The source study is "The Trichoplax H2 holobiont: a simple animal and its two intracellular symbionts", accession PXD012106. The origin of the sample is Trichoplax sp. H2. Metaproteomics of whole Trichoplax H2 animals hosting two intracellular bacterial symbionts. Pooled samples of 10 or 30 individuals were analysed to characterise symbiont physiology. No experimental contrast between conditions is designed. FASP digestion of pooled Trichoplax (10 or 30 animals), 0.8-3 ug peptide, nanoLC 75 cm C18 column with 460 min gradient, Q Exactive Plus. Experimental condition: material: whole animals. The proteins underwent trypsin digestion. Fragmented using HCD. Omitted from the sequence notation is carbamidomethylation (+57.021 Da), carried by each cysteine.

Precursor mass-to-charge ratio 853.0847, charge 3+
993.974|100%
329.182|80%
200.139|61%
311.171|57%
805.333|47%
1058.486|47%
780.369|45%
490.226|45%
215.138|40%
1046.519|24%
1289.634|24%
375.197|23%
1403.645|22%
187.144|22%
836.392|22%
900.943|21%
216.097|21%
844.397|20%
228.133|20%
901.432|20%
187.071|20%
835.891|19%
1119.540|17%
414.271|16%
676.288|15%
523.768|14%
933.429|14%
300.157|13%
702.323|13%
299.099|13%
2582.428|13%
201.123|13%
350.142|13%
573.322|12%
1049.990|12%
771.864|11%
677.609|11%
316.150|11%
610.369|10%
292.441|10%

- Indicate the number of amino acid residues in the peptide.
  Residue count: 23.

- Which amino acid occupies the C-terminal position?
  R (arginine).

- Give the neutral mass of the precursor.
  2556.232 Da; that is (m/z − 1.00728) times 3.

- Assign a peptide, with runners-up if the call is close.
  ITNLEGELQGVNENLKEADDAER - almost certain, 99%

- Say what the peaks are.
  187.071 → EG internal
187.144 → a2+
200.139 → NL-CO internal
215.138 → b2+
216.097 → TN internal
228.133 → NL internal
300.157 → LEG internal
311.171 → b3-H2O+
329.182 → b3+
375.197 → y3+
490.226 → y4+
676.288 → y6+
702.323 → y12++
771.864 → y14-NH3++
780.369 → y14++
805.333 → y7+
835.891 → y15-NH3++
836.392 → y15-NH3++ 13C
844.397 → y15++
900.943 → y16++
933.429 → y8+
993.974 → y18++
1046.519 → y9+
1049.990 → y19-NH3++
1058.486 → y19++
1403.645 → y12+